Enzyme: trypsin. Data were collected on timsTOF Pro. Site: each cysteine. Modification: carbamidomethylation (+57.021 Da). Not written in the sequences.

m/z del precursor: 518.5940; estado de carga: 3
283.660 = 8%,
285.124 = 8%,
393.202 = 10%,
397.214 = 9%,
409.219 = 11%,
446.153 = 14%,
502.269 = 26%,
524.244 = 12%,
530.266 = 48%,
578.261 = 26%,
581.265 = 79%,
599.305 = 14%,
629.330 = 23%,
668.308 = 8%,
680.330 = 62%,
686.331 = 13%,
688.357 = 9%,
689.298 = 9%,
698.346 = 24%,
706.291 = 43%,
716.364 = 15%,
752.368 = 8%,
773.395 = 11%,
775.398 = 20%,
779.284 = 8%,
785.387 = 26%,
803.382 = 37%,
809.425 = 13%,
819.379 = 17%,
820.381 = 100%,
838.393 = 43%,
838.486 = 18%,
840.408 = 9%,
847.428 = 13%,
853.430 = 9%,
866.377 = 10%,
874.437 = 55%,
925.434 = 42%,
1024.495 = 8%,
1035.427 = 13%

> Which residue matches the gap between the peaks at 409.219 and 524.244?
The two peaks differ by 115.025; this matches aspartate (D), residue mass 115.027.

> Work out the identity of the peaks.
409.219  y3
524.244  y4
581.265  y5
680.330  y6
838.393  y8
925.434  y9
1024.495  y10
530.266  b5
629.330  b6
716.364  b7
874.437  b9
820.381  y8-18
698.346  b7-18
785.387  b8-18
393.202  b8-18^2+
502.269  a5

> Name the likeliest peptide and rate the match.
1. ARSSQVSSAVGDYAR, 99%

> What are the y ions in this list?
y3, y4, y5, y6, y8, y9 and y10.

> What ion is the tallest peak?
That peak, m/z 820.381, is y8-18: the last 8 residues (SAVGDYAR), charge 1+ after loss of water.